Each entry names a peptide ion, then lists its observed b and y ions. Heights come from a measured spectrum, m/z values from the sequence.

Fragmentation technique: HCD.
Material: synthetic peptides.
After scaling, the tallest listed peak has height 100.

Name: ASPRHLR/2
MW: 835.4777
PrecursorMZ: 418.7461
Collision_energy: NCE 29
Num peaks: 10
159.076 24 b2
175.119 100 y1
288.203 10 y2
339.712 52 y5²⁺
383.228 12 y6²⁺
412.230 13 b4
425.262 32 y3
549.289 22 b5
662.373 59 b6
678.416 2 y5

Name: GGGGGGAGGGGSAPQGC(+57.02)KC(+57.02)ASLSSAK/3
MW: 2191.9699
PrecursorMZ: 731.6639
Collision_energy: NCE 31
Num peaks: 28
115.050 6 b2
147.113 8 y1
172.072 9 b3
218.150 9 y2
229.093 17 b4
286.115 14 b5
305.182 11 y3
343.136 12 b6
392.214 13 y4
414.173 12 b7
584.776 6 y11²⁺
592.330 11 y6
663.367 7 y7
697.332 71 y13²⁺
732.850 17 y14²⁺
776.366 5 y15²⁺
804.877 19 y16²⁺
823.398 10 y8
833.388 26 y17²⁺
861.898 45 y18²⁺
890.409 100 y19²⁺
925.928 23 y20²⁺
951.493 5 y9
954.439 19 y21²⁺
982.949 9 y22²⁺
1111.523 5 y10
1168.545 13 y11
1393.656 31 y13

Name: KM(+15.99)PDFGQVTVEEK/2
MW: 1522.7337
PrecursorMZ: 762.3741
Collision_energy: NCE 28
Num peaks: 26
147.113 7 y1
276.138 27 b2
405.198 8 y3
410.687 1 b7²⁺
488.217 4 b4
504.266 5 y4
510.745 3 b9²⁺
605.314 12 y5
624.800 16 b11²⁺
624.809 16 y11²⁺
635.286 1 b5
689.321 4 b12²⁺
698.327 14 y12²⁺
704.383 7 y6
820.366 2 b7
832.441 2 y7
889.463 10 y8
919.434 2 b8
1020.482 3 b9
1036.531 15 y9
1119.550 3 b10
1151.558 5 y10
1248.593 100 b11
1248.611 100 y11
1377.635 2 b12
1395.646 4 y12

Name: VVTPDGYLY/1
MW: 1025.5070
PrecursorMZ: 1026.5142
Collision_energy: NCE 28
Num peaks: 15
182.081 1 y1
199.144 6 b2
295.165 4 y2
300.192 7 b3
397.245 1 b4
458.229 1 y3
512.271 2 b5
515.250 1 y4
569.293 4 b6
630.277 1 y5
727.330 100 y6
732.356 25 b7
828.377 40 y7
845.440 16 b8
927.446 1 y8

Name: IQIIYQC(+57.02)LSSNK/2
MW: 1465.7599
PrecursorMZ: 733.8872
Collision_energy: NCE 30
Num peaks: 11
147.113 14 y1
242.150 100 b2
355.234 44 b3
435.220 12 y4
548.304 4 y5
677.345 4 y11²⁺
708.334 21 y6
836.393 14 y7
999.456 58 y8
1112.541 53 y9
1225.625 56 y10

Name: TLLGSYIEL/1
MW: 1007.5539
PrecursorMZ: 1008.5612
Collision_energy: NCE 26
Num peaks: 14
215.139 14 b2
261.145 9 y2
328.223 9 b3
374.229 9 y3
385.245 9 b4
472.277 20 b5
537.292 11 y4
624.324 4 y5
635.340 100 b6
681.345 10 y6
748.424 66 b7
794.429 33 y7
877.467 41 b8
907.513 2 y8

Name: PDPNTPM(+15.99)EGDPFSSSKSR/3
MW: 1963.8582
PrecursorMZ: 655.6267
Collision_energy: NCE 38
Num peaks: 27
104.051 1 imm(M)
175.119 14 y1
213.087 29 b2
262.151 7 y2
282.659 3 y5²⁺
310.140 4 b3
326.175 7 y6²⁺
390.246 5 y3
399.709 4 y7²⁺
424.183 6 b4
448.235 30 y8²⁺
477.278 13 y4
525.230 14 b5
534.259 1 y10²⁺
564.310 26 y5
598.781 2 y11²⁺
651.342 74 y6
672.298 2 y12²⁺
720.825 14 y13²⁺
771.349 2 y14²⁺
798.410 36 y7
895.463 100 y8
1010.490 5 y9
1067.512 10 y10
1070.410 3 b10
1196.554 9 y11
1343.590 1 y12

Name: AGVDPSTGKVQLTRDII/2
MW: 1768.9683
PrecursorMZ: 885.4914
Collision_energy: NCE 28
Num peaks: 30
228.134 3 b3
343.161 8 b4
440.214 1 b5
516.314 2 y4
527.246 1 b6
617.362 5 y5
622.372 3 y11²⁺
628.294 3 b7
665.888 2 y12²⁺
685.315 1 b8
714.414 100 y13²⁺
730.446 4 y6
763.402 12 b15²⁺
771.928 13 y14²⁺
813.410 2 b9
819.944 15 b16²⁺
821.462 3 y15²⁺
849.973 3 y16²⁺
858.504 8 y7
912.479 4 b10
957.573 8 y8
1040.537 1 b11
1085.668 2 y9
1142.689 7 y10
1153.621 1 b12
1243.737 4 y11
1254.669 1 b13
1330.769 3 y12
1427.822 9 y13
1542.849 1 y14

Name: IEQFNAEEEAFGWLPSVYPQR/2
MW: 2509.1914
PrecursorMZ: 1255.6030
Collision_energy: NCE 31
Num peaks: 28
175.119 6 y1
243.134 5 b2
303.178 1 y2
371.193 10 b3
400.230 45 y3
518.261 3 b4
563.294 37 y4
632.304 2 b5
662.362 4 y5
675.354 1 y11²⁺
703.341 6 b6
749.394 3 y6
832.384 4 b7
846.447 100 y7
959.531 36 y8
961.426 2 b8
1090.469 3 b9
1145.610 9 y9
1161.506 3 b10
1202.632 25 y10
1308.574 1 b11
1349.700 13 y11
1365.596 1 b12
1420.737 9 y12
1549.780 4 y13
1678.822 2 y14
1807.865 1 y15
1878.902 1 y16

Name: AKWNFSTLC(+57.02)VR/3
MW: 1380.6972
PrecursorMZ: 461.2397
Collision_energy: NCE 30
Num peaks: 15
175.119 19 y1
200.139 8 b2
217.613 2 y3²⁺
274.155 7 y4²⁺
274.187 17 y2
324.679 2 y5²⁺
367.685 2 b6²⁺
434.218 100 y3
500.262 12 b4
547.302 69 y4
604.300 6 b10²⁺
647.330 9 b5
648.350 85 y5
735.382 32 y6
835.410 2 b7

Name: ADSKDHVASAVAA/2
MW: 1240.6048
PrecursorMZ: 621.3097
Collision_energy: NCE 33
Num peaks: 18
161.092 54 y2
187.071 20 b2
260.160 7 y3
274.103 2 b3
327.646 3 b6²⁺
377.180 11 b7²⁺
412.698 26 b8²⁺
456.215 46 b9²⁺
491.733 100 b10²⁺
517.225 4 b5
541.267 26 b11²⁺
576.786 9 b12²⁺
654.284 14 b6
753.353 17 b7
824.390 18 b8
911.422 11 b9
982.459 46 b10
1081.527 33 b11

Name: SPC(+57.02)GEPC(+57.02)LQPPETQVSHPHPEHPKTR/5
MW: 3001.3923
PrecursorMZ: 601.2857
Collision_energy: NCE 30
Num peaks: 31
175.119 3 y1
185.092 1 b2
251.161 4 y4²⁺
276.167 1 y2
319.690 1 y5²⁺
345.123 1 b3
366.865 2 y9³⁺
402.144 1 b4
432.738 7 y7²⁺
531.187 23 b5
549.794 15 y9²⁺
550.953 2 y14³⁺
593.968 1 y15³⁺
618.323 2 y10²⁺
626.319 25 y16³⁺
628.240 3 b6
638.373 5 y5
658.670 100 y17³⁺
661.839 5 y11²⁺
711.373 4 y12²⁺
767.416 2 y6
775.403 3 y13²⁺
788.270 30 b7
825.927 10 y14²⁺
864.469 24 y7
890.448 3 y15²⁺
901.354 10 b8
938.974 11 y16²⁺
1001.528 1 y8
1029.413 5 b9
1098.580 4 y9